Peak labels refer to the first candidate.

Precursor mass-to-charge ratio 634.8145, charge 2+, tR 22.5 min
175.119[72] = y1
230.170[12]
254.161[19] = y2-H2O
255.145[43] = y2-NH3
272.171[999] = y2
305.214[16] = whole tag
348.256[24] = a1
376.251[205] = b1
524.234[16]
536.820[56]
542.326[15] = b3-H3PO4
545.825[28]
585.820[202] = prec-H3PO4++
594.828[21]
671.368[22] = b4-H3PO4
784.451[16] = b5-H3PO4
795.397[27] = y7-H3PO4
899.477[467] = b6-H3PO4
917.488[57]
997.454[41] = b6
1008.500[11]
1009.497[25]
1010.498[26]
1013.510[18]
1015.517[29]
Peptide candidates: {"(+304.21)-APS(+79.97)EIDPR": "near certain"}
Modified residues: a TMTpro tag on the N-terminus and phosphorylation on S3
Formula: C45[13C]7H87N12[15N]2O20P
Theoretical neutral mass: 1267.6134 Da
Precursor error: +0.8 ppm
Intensity explained: 88%
Cleavages seen: 3 of 7
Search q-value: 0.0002
Order not fixed by the main ion series: P2-D6

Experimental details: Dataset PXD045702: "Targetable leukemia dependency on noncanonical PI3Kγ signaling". Taxonomy: Homo sapiens. Urea lysis, reduction/alkylation, LysC/trypsin digestion, TMTpro-18plex labelling, Fe-NTA phosphopeptide enrichment (mini-phos), StageTip desalting; nanoLC on Accucore C18 column, Orbitrap Fusion Lumos with FAIMSpro, high-resolution MS2. The sample: extract: phosphopeptide enrichment (Fe-NTA). Cleavage enzyme: trypsin. Setup: Orbitrap Fusion Lumos, HCD.